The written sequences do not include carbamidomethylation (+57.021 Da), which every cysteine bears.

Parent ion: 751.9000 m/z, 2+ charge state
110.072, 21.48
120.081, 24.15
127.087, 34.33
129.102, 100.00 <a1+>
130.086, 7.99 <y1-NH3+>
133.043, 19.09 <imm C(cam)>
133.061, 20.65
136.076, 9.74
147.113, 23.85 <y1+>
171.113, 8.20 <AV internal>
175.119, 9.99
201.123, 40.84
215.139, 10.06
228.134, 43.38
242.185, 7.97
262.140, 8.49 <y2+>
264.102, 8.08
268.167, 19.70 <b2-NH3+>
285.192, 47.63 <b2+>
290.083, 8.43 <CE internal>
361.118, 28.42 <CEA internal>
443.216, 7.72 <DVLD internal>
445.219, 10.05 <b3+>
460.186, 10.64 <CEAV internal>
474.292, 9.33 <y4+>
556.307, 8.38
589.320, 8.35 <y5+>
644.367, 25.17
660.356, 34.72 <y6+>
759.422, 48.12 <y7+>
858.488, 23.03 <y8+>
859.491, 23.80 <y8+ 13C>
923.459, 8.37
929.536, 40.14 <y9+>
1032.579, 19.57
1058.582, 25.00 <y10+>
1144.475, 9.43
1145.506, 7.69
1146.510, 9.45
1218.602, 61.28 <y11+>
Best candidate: [+43.0058]-LKCEAVVADVLDK (probable)
Mods: carbamylation on the N-terminus; Calculated monoisotopic mass: 1501.7810 Da; Precursor error: +2.9 ppm; Species: Homo sapiens; Order not fixed by the main ion series: L1-K2, V10-L11

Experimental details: In terms of species, the sample is from Homo sapiens. Digested with trypsin. Ions fragmented via HCD.